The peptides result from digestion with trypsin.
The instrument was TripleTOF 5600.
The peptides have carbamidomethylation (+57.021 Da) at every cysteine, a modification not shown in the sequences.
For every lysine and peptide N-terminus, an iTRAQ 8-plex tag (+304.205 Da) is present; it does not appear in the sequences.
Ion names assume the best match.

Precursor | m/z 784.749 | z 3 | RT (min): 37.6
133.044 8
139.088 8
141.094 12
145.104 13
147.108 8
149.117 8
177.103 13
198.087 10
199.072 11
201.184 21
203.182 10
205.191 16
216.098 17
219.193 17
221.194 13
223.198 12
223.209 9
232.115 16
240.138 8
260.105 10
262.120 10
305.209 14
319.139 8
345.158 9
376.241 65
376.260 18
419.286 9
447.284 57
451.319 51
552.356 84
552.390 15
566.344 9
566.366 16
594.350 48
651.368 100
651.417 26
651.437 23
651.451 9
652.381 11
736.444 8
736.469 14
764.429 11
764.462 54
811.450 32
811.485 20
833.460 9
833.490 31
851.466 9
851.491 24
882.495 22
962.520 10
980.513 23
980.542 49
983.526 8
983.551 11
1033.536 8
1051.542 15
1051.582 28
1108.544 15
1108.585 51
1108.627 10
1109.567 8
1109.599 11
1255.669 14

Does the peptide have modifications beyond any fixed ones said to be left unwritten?
No, none.

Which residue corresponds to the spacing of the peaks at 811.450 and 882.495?
They sit 71.045 apart, and that matches alanine (A) (residue mass 71.037).

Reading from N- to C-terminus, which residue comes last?
Lysine, i.e. K.

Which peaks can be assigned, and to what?
451.319 -> y1+, 552.356 -> y2+, 651.437 -> y3+, 811.450 -> y4+, 882.495 -> y5+, 983.551 -> y6+, 447.284 -> b2+, 594.350 -> b3+, 651.368 -> b4+, 764.462 -> b5+, 851.491 -> b6+, 980.542 -> b7+, 1051.582 -> b8+, 1108.585 -> b9+, 1255.669 -> b10+, 833.490 -> b6-H2O+, 962.520 -> b7-H2O+, 419.286 -> a2+, 566.366 -> a3+, 736.469 -> a5+, 198.087 -> int. NT-H2O, 216.098 -> int. NT, 260.105 -> int. CV, 262.120 -> int. FN, 319.139 -> int. GFN, 133.044 -> imm. C(cam)

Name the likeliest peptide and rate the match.
AAFGLSEAGFNTACVTK
Probability correct: 99%
Other candidates: -

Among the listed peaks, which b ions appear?
b2, b3, b4, b5, b6, b7, b8, b9 and b10.

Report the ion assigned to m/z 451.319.
m/z 451.319 is assigned as y1+, that is, the last residue (K), charge 1+.